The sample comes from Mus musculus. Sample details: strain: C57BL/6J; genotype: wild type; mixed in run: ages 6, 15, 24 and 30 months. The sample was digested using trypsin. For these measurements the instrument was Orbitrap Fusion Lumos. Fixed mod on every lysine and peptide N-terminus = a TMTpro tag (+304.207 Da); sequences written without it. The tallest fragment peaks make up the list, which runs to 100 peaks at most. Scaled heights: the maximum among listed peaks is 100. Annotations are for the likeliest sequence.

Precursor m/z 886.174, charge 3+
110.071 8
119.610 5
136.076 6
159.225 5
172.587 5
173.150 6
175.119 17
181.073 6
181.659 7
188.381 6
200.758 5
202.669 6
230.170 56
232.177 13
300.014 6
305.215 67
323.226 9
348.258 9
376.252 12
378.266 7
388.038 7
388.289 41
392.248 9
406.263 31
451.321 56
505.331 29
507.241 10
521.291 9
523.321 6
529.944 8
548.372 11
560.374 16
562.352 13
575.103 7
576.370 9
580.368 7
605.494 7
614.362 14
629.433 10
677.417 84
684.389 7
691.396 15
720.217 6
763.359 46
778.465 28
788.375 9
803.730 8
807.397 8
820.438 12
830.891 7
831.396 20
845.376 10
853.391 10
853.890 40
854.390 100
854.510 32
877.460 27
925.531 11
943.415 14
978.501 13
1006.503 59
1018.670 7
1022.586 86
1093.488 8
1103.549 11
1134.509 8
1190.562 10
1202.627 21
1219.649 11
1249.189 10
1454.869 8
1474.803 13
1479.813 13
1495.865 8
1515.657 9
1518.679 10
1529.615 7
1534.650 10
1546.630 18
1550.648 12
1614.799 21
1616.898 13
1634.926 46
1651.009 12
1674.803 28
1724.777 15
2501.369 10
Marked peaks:
* 1022.586 = y6
* 677.417 = y3
* 305.215 = cleaved tag
* 1006.503 = b7
* 451.321 = y1
* 1634.926 = b10
* 406.263 = b1
* 505.331 = b2
* 778.465 = y4
* 877.460 = b6
* 1202.627 = b9
* 691.396 = b4
* 562.352 = b3
* 978.501 = a7
* 1651.009 = y9
* 820.438 = b5
* 925.531 = y5
* 1103.549 = b8
* 629.433 = internal-PVK
* 580.368 = y2
* 378.266 = a1
Interpretation: TVGEEGEPVKPFTPEK [99%]
Mods: only the fixed ones | Bond coverage: 15 of 15 | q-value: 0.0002 | Source protein: HSPB1-associated protein 1 (Hspbap1, Q8BK58) | Position in protein: 17-32 | Precursor neutral mass: 2655.500 Da | Order not shown by the fragments: none